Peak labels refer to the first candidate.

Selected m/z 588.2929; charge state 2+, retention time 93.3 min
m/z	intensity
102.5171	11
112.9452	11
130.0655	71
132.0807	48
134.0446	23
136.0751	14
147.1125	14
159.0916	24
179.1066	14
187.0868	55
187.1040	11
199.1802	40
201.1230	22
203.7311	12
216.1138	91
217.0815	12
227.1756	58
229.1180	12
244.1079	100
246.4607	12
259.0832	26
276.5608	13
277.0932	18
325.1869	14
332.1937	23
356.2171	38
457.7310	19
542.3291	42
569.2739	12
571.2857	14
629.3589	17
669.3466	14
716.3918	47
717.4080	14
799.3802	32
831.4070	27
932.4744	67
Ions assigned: y1 at 147.1125; y3 at 332.1937; y5 at 542.3291; y6 at 629.3589; y7 at 716.3918; y9 at 932.4744; b2 at 244.1079; y2-17 at 201.1230; y9-18^2+ at 457.7310; a2 at 216.1138; int(TD) at 217.0815; int(PIN) at 325.1869; imm. W at 159.0916
Sequence: GWTDSSPINAK 0.90
Modified residues: none
Precursor error: +8.0 ppm
Explained intensity: 45%
Cleavages seen: 6 of 10
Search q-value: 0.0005
Organism: Physcomitrium patens
Measured neutral mass: 1174.571 Da
Order not fixed by the main ion series: G1-W2, T3-D4, P7-I8, N9-A10

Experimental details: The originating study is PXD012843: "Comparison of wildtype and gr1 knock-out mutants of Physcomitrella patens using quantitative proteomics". The sample was sourced from Physcomitrium patens. The sample: material: protonema; treatment: high light; time: 1 h; mixed genotypes: wild type background (plastid roGFP2 sensor line) and gr1 knockout. The digesting enzyme was trypsin. The mass spectrometer used was Q Exactive, with HCD as the fragmentation method.